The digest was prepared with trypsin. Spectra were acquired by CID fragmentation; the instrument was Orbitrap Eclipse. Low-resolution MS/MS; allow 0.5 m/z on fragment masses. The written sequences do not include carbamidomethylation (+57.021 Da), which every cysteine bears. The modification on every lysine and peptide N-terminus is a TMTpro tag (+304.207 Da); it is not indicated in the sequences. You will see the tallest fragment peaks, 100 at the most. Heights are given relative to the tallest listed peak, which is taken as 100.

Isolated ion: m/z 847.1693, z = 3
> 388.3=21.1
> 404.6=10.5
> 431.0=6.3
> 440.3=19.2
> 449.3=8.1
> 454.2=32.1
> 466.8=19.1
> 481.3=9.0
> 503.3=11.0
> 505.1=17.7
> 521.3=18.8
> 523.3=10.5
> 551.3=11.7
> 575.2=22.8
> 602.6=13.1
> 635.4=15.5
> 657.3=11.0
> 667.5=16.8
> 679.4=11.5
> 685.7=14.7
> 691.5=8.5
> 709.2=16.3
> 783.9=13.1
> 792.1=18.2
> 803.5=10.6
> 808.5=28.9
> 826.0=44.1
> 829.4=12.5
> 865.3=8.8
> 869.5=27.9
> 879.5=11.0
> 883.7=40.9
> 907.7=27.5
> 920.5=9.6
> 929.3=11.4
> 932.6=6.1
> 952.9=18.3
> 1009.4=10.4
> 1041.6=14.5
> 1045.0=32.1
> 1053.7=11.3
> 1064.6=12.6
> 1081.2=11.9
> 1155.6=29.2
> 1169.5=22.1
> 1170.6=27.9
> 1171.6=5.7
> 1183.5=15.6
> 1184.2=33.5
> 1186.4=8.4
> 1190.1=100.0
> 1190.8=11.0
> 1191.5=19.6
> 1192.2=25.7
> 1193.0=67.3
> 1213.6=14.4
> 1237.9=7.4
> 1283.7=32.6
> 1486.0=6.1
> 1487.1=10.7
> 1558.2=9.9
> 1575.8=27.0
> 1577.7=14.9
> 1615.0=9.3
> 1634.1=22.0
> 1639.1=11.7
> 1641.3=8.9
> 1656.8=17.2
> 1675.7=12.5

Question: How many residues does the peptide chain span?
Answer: Length: 15 residues.

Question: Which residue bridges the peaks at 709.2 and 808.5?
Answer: Subtraction gives 99.3, which matches the residue mass of valine (V) (99.1).

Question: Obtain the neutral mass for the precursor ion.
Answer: A neutral mass of 2538.486 Da follows from (m/z − 1.00728) × 3.

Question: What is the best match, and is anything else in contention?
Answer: GSIFVVFDSIESAKK
Assignment confidence: very high

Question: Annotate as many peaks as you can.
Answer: 883.7 [y2+], 1283.7 [y6+], 454.2 [b6++], 1045.0 [b14++], 808.5 [b5+], 1170.6 [y5+], 907.7 [b6+ or y11-NH3++], 1169.5 [b8+], 521.3 [y4++], 1656.8 [b13+], 709.2 [b4+], 685.7 [y7++ or b10++], 1041.6 [y4+], 829.4 [b13++], 449.3 [b2+], 431.0 [b2-H2O+], 1486.0 [y8+], 1171.6 [y5+ iso1]

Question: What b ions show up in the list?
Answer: b2, b4, b5, b6, b8, b13 and b14.

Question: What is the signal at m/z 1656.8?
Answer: The peak at m/z 1656.8 is b13+: the first 13 residues (GSIFVVFDSIESA), charge 1+.

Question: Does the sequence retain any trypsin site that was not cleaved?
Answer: The missed-cleavage count is 1, with no cut after K14.